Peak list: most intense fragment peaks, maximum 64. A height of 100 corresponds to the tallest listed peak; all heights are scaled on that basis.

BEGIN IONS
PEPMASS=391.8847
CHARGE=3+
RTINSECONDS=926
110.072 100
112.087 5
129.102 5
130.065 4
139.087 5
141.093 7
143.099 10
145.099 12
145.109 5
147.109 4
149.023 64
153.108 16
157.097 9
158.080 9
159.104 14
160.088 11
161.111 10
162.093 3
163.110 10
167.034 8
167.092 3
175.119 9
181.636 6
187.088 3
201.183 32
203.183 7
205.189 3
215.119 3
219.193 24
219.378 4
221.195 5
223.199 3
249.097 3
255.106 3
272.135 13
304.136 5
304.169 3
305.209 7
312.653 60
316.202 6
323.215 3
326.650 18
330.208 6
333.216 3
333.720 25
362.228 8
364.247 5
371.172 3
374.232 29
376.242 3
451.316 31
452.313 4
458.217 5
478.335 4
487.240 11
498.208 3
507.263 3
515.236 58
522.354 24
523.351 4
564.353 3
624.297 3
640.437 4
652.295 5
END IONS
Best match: RDWGHAK[iTRAQ8plex]
Match confidence: 95%
PTMs: an iTRAQ 8-plex tag on K7
Chemical formula: C45[13C]7H80N17[15N]O13
Calculated mass: 1172.6357 Da
Error: -3.0 ppm
Intensity explained: 37%
From protein: GDP-mannose 4,6-dehydratase (C7M84_015328, A0A3R7M410)
Annotation:
110.07	imm H
515.24	b4
451.32	y1
522.35	y2
326.65	b5++
272.14	b2
487.24	a4
330.21	y3++
458.22	b3
652.30	b5
112.09	imm R-NH3
255.11	b2-NH3
624.30	a5
498.21	b4-NH3

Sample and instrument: The biological source of the sample is Penaeus vannamei. Protease for the digest: trypsin. Instrument | Q Exactive HF.